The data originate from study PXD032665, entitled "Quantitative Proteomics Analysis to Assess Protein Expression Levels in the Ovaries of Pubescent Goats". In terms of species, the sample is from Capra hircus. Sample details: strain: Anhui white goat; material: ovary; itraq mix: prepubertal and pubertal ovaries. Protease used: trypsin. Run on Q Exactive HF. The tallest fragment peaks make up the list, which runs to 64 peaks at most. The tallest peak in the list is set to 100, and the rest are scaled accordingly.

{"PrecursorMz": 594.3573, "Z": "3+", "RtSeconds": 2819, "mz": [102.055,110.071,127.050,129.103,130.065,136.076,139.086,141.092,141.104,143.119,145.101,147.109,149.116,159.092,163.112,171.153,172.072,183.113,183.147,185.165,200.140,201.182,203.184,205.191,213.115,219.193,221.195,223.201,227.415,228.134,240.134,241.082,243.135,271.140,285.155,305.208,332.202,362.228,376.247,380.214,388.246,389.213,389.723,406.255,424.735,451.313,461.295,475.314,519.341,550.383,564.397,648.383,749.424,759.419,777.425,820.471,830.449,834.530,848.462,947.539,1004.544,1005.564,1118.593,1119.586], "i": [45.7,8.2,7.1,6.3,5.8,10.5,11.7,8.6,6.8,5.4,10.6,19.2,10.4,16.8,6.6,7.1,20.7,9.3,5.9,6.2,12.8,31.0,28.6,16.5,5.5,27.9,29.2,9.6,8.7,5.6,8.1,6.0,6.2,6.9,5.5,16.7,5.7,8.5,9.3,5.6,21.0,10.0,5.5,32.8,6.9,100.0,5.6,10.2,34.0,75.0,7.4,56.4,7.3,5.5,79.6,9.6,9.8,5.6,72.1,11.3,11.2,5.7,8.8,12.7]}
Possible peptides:
- (+304.21)-TLEEAVGNIVK(+304.21) 99%
Chemical formula: C65[13C]14H137N19[15N]2O24; Calculated mass: 1780.0556 Da; Error: -3.1 ppm; Explained intensity: 57%; Backbone bonds with an ion: 10 of 10; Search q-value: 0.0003; From protein: Coatomer subunit gamma (COPG1, A0A452E6C8); Stretches of unproven order: none
What each peak is: 451.313 y1; 550.383 y2; 834.530 y5; 406.255 b1; 519.341 b2; 648.383 b3; 777.425 b4; 848.462 b5; 1004.544 b7; 1118.593 b8; 759.419 b4-H2O; 830.449 b5-H2O; 820.471 a5; 172.072 int(GN); 200.140 int(NI-CO); 228.134 int(NI); 271.140 int(VGN); 285.155 int(GNI); 102.055 E immonium; 305.208 cleaved tag